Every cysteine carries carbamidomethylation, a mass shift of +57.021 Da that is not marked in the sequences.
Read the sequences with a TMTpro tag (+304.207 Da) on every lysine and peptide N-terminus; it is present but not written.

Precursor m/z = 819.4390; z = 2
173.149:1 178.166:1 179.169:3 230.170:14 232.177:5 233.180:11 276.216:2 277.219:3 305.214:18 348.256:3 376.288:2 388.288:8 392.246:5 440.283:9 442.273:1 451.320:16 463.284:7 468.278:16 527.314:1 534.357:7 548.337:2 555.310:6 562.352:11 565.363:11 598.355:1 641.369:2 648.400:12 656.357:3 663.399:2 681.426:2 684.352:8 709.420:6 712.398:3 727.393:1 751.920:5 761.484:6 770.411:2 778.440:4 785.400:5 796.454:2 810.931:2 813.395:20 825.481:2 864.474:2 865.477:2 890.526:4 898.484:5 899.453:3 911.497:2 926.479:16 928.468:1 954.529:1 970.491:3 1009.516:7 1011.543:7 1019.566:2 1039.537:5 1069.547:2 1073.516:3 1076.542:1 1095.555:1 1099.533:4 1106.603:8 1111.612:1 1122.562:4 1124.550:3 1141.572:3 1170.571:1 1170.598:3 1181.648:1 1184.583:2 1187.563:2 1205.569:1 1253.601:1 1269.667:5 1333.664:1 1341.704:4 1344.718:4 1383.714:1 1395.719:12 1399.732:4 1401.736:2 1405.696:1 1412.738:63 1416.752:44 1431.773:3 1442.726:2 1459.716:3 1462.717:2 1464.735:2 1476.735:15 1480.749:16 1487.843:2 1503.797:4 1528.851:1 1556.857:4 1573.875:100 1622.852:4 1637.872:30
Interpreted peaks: 305.214 -> tag ion, 440.283 -> a1, 451.320 -> y1, 468.278 -> b1, 527.314 -> a2, 548.337 -> y2-NH3, 555.310 -> b2, 565.363 -> y2, 648.400 -> y3-CH4SO, 656.357 -> a3, 684.352 -> b3, 712.398 -> y3, 761.484 -> y4-CH4SO, 785.400 -> a4, 810.931 -> prec-NH3++, 813.395 -> b4, 825.481 -> y4, 890.526 -> y5-CH4SO, 898.484 -> a5, 926.479 -> b5, 954.529 -> y5, 1009.516 -> b6-CH4SO, 1019.566 -> y6-CH4SO, 1073.516 -> b6, 1106.603 -> y7-CH4SO, 1170.598 -> y7, 1187.563 -> b7, 1637.872 -> prec
Potential peptides:
- YSEELM[+15.9949]NK (confidence 99%)
Mods: oxidation on M6; Elemental formula: C59[13C]14H118N12[15N]4O23S; Theoretical neutral mass: 1636.8628 Da; Precursor mass error: +0.4 ppm; Source protein: Queuosine 5'-phosphate N-glycosylase/hydrolase (CUNH9orf64, A0A9F2WFL8); Precursor neutral mass: 1636.863 Da

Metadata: The specimen is from Python bivittatus. Sample details: material: heart ventricle tissue; mixed: pooled feeding timepoints (TMT multiplex). Proteins were subjected to digestion with trypsin. The experiment used Q Exactive HF-X as its mass spectrometer. Processing: isotope clusters collapsed and converted to charge 1; other peaks left as measured.